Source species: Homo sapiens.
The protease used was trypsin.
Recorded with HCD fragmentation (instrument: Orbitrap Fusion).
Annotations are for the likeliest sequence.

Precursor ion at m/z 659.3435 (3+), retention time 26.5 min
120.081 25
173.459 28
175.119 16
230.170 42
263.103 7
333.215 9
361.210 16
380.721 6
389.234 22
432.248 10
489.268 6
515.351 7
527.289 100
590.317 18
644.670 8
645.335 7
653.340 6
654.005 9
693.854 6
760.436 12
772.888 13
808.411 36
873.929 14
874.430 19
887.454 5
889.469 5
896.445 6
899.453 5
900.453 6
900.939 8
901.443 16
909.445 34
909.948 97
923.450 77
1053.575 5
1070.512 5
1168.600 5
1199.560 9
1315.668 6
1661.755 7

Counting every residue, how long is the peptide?
The peptide is 13 residues long.

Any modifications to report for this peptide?
Yes. On the peptide: a TMT 6/10/11-plex tag on the N-terminus and a TMT 6/10/11-plex tag on K12.

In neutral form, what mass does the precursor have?
The m/z less the proton mass (1.00728), all multiplied by 3, is 1975.009 Da.

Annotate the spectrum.
175.12 = y(1) | 389.23 = y(4)^2+ | 1053.58 = y(6) | 527.29 = y(6)^2+ | 1168.60 = y(7) | 1315.67 = y(8) | 693.85 = y(9)^2+ | 772.89 = y(11)^2+ | 361.21 = b(1) | 432.25 = b(2) | 489.27 = b(3) | 590.32 = b(4) | 923.45 = b(7) | 1070.51 = b(8) | 1199.56 = b(9) | 515.35 = y(2)-NH3 | 760.44 = y(4)-NH3 | 380.72 = y(4)-NH3^2+ | 889.47 = y(5)-NH3 | 333.22 = a(1) | 653.34 = prec-H2O^3+ | 263.10 = internal FD | 120.08 = imm. F | 230.17 = tag ion

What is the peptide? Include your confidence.
[TMT6plex]-MAGTAFDFENMK[TMT6plex]R
Est. probability: 0.99

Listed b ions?
b1, b2, b3, b4, b7, b8 and b9.